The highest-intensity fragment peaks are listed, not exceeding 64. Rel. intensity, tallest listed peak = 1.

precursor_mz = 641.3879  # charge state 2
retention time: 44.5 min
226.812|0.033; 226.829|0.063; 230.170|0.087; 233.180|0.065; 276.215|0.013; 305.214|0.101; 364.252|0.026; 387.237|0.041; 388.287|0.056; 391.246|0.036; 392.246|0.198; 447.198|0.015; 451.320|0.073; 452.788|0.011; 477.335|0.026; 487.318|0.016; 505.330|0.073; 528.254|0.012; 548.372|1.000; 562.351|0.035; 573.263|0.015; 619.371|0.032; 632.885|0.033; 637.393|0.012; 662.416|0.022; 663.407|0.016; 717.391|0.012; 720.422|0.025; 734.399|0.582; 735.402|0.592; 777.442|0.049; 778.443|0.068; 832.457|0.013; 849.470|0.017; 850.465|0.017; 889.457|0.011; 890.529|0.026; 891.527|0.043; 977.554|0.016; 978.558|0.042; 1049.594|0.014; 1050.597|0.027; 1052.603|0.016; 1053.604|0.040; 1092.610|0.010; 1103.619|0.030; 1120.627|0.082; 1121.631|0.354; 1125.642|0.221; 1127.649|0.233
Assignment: (tmtpro)-SLGGDPK(tmtpro) (confidence 99%)
Modifications: a TMTpro tag on the N-terminus and a TMTpro tag on K7; Molecular formula: C44[13C]14H98N10[15N]4O17; Precursor mass error: +2.1 ppm; Matched intensity: 49%; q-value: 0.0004; Taxon: Bdellovibrio bacteriovorus; Measured neutral mass: 1280.761 Da; Order not shown by the fragments: none
Labelled peaks:
226.812|0.033 = none; 226.829|0.063 = none; 230.170|0.087 = none; 233.180|0.065 = none; 276.215|0.013 = none; 305.214|0.101 = intact tag; 364.252|0.026 = a1; 387.237|0.041 = none; 388.287|0.056 = none; 391.246|0.036 = none; 392.246|0.198 = b1; 447.198|0.015 = none; 451.320|0.073 = y1; 452.788|0.011 = none; 477.335|0.026 = a2; 487.318|0.016 = b2-H2O; 505.330|0.073 = b2; 528.254|0.012 = none; 548.372|1.000 = y2; 562.351|0.035 = b3; 573.263|0.015 = none; 619.371|0.032 = b4; 632.885|0.033 = none; 637.393|0.012 = none; 662.416|0.022 = none; 663.407|0.016 = none; 717.391|0.012 = none; 720.422|0.025 = y4; 734.399|0.582 = b5; 735.402|0.592 = none; 777.442|0.049 = y5; 778.443|0.068 = none; 832.457|0.013 = none; 849.470|0.017 = none; 850.465|0.017 = none; 889.457|0.011 = none; 890.529|0.026 = y6; 891.527|0.043 = none; 977.554|0.016 = none; 978.558|0.042 = none; 1049.594|0.014 = none; 1050.597|0.027 = none; 1052.603|0.016 = none; 1053.604|0.040 = none; 1092.610|0.010 = none; 1103.619|0.030 = none; 1120.627|0.082 = none; 1121.631|0.354 = none; 1125.642|0.221 = none; 1127.649|0.233 = none

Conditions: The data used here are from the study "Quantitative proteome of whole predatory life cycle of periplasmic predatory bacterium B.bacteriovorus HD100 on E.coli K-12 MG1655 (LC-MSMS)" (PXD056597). Sample: Bdellovibrio bacteriovorus HD100. Conditions of this sample: strain: HD100 and K-12 MG1655; material: cell pellet; genotype: wild type; medium: Ca/HEPES buffer. Digestion was done with trypsin. Mass spectrometer: Orbitrap Fusion Lumos.